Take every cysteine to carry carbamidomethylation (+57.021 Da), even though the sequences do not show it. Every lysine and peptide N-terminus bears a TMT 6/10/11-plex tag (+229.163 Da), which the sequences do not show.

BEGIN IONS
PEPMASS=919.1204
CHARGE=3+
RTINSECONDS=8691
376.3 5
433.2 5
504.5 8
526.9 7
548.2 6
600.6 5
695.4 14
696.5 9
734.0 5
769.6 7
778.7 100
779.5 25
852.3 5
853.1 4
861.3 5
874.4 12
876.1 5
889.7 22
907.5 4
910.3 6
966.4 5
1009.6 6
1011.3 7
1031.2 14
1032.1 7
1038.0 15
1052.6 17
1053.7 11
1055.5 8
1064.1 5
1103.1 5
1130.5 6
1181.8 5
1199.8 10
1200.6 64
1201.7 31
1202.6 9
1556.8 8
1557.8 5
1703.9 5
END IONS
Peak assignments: 376.3 (y1), 433.2 (y2), 548.2 (y3), 695.4 (y4), 1052.6 (y7), 526.9 (y7++), 1199.8 (y8), 600.6 (y8++), 778.7 (y11++), 1200.6 (b9), 1556.8 (b12), 1703.9 (b13), 852.3 (b13++), 1031.2 (b16++), 1053.7 (y7 isotope), 1201.7 (b9 isotope), 1557.8 (b12 isotope)
Ranking:
1. CPPETDDGVPCVFPFIFN(+0.98)GK [90%]
Modifications: deamidation on N18; Formula: C120[13C]8H189N25[15N]2O36S2; Theoretical neutral mass: 2754.3439 Da; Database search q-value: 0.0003; Source protein: Cation-independent mannose-6-phosphate receptor (IGF2R, P11717); Position in protein: 1893-1912; Observed mass: 2754.339 Da

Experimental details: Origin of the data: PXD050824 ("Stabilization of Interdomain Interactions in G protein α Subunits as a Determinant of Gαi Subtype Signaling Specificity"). Sampled organism(s): Homo sapiens. Proteins were digested with trypsin. Instrument and fragmentation method: Orbitrap Fusion, CID. Expect fragment mass errors of up to 0.5 m/z.